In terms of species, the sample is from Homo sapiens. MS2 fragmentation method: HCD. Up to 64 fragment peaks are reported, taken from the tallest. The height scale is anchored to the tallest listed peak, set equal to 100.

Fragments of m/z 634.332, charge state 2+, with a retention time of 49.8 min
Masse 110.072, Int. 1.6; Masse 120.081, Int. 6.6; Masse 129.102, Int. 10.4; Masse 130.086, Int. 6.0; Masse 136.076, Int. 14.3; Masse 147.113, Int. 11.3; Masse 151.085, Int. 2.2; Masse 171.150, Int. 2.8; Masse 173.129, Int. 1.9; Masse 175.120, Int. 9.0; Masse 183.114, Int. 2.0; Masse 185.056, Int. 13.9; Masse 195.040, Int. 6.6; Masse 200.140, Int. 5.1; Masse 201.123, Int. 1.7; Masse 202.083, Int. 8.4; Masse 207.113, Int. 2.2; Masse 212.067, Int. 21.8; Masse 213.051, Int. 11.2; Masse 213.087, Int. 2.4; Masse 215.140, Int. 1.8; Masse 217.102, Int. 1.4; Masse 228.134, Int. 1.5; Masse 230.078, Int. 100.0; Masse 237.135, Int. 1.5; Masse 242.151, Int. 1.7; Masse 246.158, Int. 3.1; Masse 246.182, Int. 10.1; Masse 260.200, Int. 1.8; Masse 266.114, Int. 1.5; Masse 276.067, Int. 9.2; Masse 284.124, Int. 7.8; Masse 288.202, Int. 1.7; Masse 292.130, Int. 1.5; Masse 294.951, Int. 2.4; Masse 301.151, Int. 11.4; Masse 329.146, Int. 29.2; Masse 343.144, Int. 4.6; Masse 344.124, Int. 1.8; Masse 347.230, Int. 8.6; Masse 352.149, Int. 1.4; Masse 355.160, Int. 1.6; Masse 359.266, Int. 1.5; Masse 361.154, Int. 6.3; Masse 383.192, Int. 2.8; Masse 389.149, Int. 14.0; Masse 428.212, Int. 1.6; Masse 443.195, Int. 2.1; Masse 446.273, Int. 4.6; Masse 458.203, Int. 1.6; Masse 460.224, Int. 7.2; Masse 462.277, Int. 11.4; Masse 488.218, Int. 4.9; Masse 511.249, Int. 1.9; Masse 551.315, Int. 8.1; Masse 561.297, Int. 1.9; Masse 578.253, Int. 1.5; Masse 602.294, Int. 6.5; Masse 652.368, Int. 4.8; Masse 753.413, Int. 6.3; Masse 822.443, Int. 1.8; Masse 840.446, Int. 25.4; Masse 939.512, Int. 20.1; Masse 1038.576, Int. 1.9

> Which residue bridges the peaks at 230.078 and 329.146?
Between the peaks lies a gap of 99.068, matching valine (V), for which the residue mass is 99.068.

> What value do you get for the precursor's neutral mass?
By the relation M = (m/z − 1.00728) × 2, M is 1266.649 Da.

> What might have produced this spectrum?
DNVVSTTGFSIK [99%]

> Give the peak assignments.
230.078  b2
329.146  b3
840.446  y8
212.067  b2-H2O
939.512  y9
301.151  a3
147.113  y1
213.051  b2-NH3
129.102  y1-H2O
347.230  y3
202.083  a2
551.315  y5
120.081  immonium F
753.413  y7
130.086  y1-NH3
652.368  y6
183.114  internal SI-H2O
173.129  internal SI-CO
1038.576  y10
260.200  y2
822.443  y8-H2O
201.123  internal SI
428.212  b4
292.130  internal GFS

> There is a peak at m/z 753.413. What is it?
m/z 753.413 is identified as y7, representing the last 7 residues (TTGFSIK), charge 1+.